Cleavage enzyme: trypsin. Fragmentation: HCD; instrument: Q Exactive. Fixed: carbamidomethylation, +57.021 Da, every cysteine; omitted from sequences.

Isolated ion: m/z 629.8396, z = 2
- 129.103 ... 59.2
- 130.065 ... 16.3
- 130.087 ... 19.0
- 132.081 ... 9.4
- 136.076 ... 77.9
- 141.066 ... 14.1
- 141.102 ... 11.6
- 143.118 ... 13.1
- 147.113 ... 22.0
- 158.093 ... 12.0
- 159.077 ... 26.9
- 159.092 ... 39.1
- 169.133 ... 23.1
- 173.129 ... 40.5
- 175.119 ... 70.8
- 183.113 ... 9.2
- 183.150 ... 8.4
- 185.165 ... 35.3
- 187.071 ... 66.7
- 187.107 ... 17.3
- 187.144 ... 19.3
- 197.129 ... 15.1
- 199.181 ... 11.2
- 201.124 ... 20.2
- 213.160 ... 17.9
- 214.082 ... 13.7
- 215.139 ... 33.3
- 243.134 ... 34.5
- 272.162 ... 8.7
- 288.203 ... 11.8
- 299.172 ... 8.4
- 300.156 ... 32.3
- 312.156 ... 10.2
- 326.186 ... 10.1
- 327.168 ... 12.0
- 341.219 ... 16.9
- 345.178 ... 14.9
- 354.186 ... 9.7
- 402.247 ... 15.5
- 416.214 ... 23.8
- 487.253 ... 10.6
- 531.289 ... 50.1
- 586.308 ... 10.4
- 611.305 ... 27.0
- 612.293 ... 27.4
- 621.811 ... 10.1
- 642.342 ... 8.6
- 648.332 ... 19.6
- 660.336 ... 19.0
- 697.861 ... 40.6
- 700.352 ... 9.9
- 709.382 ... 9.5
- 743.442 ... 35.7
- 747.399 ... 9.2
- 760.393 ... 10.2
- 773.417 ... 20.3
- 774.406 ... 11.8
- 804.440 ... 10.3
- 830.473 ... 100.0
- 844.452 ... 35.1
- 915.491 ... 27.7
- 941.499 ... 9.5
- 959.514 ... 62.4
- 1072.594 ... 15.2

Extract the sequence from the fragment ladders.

The neutral mass is 1257.665 Da for the 2+ precursor at m/z 629.8396.

Reading the y ions from the C-terminus, with water plus a proton (19.018) as the start:
y1 175.119: +156.101 = R
y2 288.203: +113.084 = L/I
y3 402.247: +114.044 = N
y4 531.289: +129.042 = E
y6 743.442: +212.153 = perhaps L/I + V (order unknown)
y7 830.473: +87.031 = S
y8 959.514: +129.041 = E
y9 1072.594: +113.080 = L/I
The gap from the last y ion to the whole peptide (MH+) is 186.08, which corresponds to perhaps W, or A + D, or E + G (order unknown)

b ladder, read from the N-terminal end, beginning with a proton (1.007):
b ion 187.071: +186.064 = perhaps W, or A + D, or E + G (order unknown)
b ion 300.156: +113.085 = L/I

What the steps support is {186.064}LES{212.153}ENLR; they leave the rest open. L is written for L/I.

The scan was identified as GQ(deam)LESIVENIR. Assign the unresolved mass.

Gap 186.064 -> GQ(deam) (186.064)
Gap 212.153 -> IV (212.152)
Calculated mass 1257.656 Da; observed 1257.665 Da.

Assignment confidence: confident
Labelled peaks: 158.093 = y1-17, 159.077 = a2, 175.119 = y1, 187.071 = b2, 272.162 = a3, 288.203 = y2, 300.156 = b3, 402.247 = y3, 531.289 = y4, 611.305 = b6-18, 612.293 = b6-17, 743.442 = y6, 830.473 = y7, 941.499 = y8-18, 959.514 = y8, 1072.594 = y9